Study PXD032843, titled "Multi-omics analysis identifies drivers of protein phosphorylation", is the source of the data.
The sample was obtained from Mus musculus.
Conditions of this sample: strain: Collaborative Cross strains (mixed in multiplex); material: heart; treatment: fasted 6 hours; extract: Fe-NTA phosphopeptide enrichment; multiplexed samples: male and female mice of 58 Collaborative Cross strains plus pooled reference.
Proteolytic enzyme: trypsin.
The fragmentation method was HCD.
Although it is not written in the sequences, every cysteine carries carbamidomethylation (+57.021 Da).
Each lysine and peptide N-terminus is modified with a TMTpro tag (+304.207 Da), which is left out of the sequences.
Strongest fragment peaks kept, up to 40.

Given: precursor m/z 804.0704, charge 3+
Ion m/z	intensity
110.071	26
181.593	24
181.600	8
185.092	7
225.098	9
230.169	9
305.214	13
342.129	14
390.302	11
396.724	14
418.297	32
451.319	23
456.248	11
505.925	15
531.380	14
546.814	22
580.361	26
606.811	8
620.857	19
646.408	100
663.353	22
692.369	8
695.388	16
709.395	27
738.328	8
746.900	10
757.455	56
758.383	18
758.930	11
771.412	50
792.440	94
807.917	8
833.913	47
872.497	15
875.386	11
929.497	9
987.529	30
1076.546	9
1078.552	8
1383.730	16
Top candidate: LLDPEDIS(ph)VDHPDEK
Est. probability: 99%
Modified residues: phosphorylation on S8
Monoisotopic mass: 2409.1962 Da
Error: -2.8 ppm
Share of listed intensity explained: 67%
Bond coverage: 10 of 14
Protein: Spectrin beta chain, non-erythrocytic 1 (Sptbn1, Q62261)
Location: 250-264
Matched peaks:
  110.071 imm(H)
  305.214 tag ion
  342.129 internal DPE
  390.302 a1
  396.724 y4++
  418.297 b1
  451.319 y1
  456.248 y5-H2O++
  531.380 b2
  580.361 y2
  606.811 y8-H3PO4++
  646.408 b3
  663.353 y9-H3PO4++
  695.388 y3
  771.412 parent-H3PO4+++
  792.440 y4
  833.913 y12-H3PO4++
  872.497 b5
  929.497 y5
  987.529 b6
  1383.730 b10-H3PO4